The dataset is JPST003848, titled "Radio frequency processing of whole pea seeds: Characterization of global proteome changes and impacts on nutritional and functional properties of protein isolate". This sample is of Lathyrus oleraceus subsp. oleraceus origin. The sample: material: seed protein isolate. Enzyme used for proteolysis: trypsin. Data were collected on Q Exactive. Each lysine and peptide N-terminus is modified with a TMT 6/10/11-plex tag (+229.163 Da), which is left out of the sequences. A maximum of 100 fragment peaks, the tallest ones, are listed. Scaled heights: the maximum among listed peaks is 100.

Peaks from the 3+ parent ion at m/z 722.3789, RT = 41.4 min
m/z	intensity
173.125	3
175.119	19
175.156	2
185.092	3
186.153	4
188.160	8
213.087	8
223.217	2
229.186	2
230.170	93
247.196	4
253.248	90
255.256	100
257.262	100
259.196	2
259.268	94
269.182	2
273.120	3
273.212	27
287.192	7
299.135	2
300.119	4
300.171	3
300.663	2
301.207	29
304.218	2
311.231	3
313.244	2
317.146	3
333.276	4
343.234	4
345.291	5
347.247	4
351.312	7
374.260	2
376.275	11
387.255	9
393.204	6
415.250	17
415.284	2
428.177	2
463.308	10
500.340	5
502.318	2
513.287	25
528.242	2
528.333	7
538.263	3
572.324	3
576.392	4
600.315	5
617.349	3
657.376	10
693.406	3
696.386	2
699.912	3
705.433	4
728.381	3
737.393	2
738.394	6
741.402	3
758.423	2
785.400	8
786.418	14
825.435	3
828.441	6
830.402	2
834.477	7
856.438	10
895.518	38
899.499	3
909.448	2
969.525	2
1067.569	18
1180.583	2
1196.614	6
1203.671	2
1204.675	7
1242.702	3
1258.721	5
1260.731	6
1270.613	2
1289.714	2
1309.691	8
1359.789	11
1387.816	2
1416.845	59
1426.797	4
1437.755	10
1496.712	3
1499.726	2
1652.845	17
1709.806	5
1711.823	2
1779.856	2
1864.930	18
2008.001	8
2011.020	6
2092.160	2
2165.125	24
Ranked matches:
- APDSQGALEGDKFSER [secure, 99%]
Modified residues: only the fixed ones
Molecular formula: C87[13C]8H151N23[15N]2O32
Matched intensity: 34%
Protein match: Hyaluronan/mRNA-binding protein domain-containing protein (KIW84_033284, A0A9D4XWH1)
Order not fixed by the main ion series: P2-D3, G10-D11, F13-E15
Interpreted peaks:
mz,ion
175.119,y_1
230.170,tag ion
273.120,internal SQG
273.212,a_1
300.119,internal PDS
301.207,b_1
428.177,internal PDSQ
513.287,b_3
538.263,y_4
572.324,a_4
600.315,b_4
728.381,b_5
785.400,b_6
828.441,a_7
856.438,b_7
895.518,y_5
969.525,b_8
1067.569,y_7
1196.614,y_8
1270.613,b_11
1309.691,y_9
1437.755,y_11
1652.845,y_13
1864.930,y_15
2165.125,parent